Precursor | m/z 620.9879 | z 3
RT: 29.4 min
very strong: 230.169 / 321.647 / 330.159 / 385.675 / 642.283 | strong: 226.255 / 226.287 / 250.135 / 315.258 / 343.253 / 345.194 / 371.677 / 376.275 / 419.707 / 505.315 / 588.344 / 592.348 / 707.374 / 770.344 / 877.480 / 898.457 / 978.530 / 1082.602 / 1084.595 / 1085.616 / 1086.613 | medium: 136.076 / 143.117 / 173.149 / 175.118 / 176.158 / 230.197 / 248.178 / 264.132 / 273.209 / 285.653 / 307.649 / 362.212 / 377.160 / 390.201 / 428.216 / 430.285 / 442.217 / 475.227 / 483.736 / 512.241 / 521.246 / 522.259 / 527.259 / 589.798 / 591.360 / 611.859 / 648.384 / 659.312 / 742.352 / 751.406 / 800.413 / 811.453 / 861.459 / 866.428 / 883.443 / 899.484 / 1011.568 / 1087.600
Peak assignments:
y1 376.275
y2 505.315
y3 592.348
y4 707.374
y6 877.480
y7 978.530
b1 390.201
b2 527.259
b2²⁺ 264.132
b3 642.283
b3²⁺ 321.647
b4 770.344
b4²⁺ 385.675
b5²⁺ 442.217
b7²⁺ 521.246
b4-NH3²⁺ 377.160
b6-H2O²⁺ 483.736
b7-H2O²⁺ 512.241
a4 742.352
tag ion 230.169
Proposed sequence: (+229.16)-C(+57.02)HDQLTGLDSEK(+229.16) (0.99)
Mods: a TMT 6/10/11-plex tag on the N-terminus, carbamidomethylation on C1 and a TMT 6/10/11-plex tag on K12
Elemental formula: C72[13C]8H131N19[15N]2O27S
Cleavages seen: 11 of 11
Order not fixed by the main ion series: none

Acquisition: This sample is of Homo sapiens origin. Sample conditions: strain: SaOS-2; material: osteosarcoma cells; tmt mix: MST4 overexpression and empty vector control, three replicates each. Digestion was done with trypsin. The spectra come from Orbitrap Fusion, and fragmentation was by HCD.